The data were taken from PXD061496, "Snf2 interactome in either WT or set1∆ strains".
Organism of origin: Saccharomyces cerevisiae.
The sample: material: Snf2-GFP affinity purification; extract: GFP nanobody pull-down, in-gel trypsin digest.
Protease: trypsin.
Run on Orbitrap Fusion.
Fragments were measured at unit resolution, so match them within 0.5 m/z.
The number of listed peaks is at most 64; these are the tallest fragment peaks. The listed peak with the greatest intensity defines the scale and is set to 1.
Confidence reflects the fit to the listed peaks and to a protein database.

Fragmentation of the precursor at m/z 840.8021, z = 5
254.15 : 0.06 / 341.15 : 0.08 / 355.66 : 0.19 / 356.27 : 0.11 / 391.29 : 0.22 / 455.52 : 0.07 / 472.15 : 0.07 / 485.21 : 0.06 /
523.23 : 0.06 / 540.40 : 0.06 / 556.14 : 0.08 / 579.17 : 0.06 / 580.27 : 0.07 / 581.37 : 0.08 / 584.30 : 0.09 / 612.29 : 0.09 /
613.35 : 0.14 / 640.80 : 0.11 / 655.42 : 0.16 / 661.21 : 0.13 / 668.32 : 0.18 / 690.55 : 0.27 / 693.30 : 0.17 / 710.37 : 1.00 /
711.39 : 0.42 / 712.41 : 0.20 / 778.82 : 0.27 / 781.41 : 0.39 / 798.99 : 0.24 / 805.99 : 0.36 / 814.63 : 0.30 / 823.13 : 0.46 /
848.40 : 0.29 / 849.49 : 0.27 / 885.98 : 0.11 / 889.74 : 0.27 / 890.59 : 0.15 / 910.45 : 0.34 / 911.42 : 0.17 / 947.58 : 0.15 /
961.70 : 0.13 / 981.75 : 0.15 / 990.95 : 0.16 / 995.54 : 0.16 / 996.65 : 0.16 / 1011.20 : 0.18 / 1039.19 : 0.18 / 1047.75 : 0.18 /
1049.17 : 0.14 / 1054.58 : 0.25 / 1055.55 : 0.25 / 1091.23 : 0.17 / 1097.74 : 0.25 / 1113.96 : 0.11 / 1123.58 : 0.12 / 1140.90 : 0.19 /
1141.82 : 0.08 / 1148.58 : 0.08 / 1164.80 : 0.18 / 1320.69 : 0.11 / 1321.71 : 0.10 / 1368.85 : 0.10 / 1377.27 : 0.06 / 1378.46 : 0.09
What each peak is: y3 +FYR 485.21 | y4 +Q 613.35 | y5 +P 710.37 | y5++ 355.66 | y6 +A 781.41 | y6++ 391.29 | y7 +E 910.45 | y9++ +SI 556.14 | y10++ +I 612.29 | y11 +P 1320.69 | y26+++ 996.65 | b10++ 579.17 | b18++ 990.95 | b19++ +I 1047.75 | b20++ +S 1091.23 | b30+++ 1097.74 | b3-H2O 341.15 | b5-H2O 584.30 | b18+++ or y11++ 661.21 | y5 13C 711.39 | y7 13C 911.42 | y11 13C 1321.71
Hits:
* NPFN(+0.98)KPNIETGENHN(+0.98)GQSISNENDVKPISIEAPQFYR (confidence 0.15)
* NPFNKPN(+0.98)IETGENHN(+0.98)GQSISNENDVKPISIEAPQFYR (confidence 0.15)
* NPFNKPNIETGEN(+0.98)HN(+0.98)GQSISNENDVKPISIEAPQFYR (confidence 0.15)
* NPFNKPNIETGENHN(+0.98)GQ(+0.98)SISNENDVKPISIEAPQFYR (confidence 0.10)